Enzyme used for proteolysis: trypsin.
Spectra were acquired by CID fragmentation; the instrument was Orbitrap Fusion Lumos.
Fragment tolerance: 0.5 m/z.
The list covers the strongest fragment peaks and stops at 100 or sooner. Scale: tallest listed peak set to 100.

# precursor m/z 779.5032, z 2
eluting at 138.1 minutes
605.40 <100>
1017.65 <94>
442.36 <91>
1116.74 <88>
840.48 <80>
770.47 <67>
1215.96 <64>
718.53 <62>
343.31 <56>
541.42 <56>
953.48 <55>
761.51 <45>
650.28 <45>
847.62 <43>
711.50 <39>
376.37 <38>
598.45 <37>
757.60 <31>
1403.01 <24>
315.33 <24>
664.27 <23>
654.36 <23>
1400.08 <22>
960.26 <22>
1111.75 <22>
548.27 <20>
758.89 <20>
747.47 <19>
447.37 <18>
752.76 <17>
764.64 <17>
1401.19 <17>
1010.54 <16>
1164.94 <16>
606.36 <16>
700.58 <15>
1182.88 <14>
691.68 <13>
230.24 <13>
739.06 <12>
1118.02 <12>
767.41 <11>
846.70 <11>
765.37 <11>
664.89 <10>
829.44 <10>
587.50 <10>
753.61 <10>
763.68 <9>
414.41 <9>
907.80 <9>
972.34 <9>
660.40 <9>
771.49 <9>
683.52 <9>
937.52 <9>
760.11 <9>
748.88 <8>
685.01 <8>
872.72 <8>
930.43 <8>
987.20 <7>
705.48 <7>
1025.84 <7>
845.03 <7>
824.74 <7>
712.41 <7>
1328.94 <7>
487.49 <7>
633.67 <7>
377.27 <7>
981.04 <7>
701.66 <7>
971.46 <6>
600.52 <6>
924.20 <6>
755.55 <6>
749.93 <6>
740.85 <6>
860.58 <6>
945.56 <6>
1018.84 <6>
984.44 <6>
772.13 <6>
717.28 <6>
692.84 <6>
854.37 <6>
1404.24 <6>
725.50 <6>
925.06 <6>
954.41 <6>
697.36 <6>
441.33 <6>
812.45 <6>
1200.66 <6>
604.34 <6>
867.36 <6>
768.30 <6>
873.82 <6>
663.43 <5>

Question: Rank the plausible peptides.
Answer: (+229.16)-LVVGLEIGTAK(+229.16)
Chance of being right: 0.99

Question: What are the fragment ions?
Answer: 376.37 is y1 | 447.37 is y2 | 548.27 is y3 | 605.40 is y4 | 718.53 is y5 | 847.62 is y6 | 1017.65 is y8 | 1116.74 is y9 | 1215.96 is y10 | 343.31 is b1 | 442.36 is b2 | 541.42 is b3 | 598.45 is b4 | 711.50 is b5 | 840.48 is b6 | 1010.54 is b8 | 1111.75 is b9 | 1182.88 is b10 | 587.50 is y4-H2O | 315.33 is a1 | 414.41 is a2 | 683.52 is a5 | 770.47 is parent-H2O++ | 377.27 is y1 iso1 | 606.36 is y4 iso1 | 712.41 is b5 iso1 | 1018.84 is y8 iso1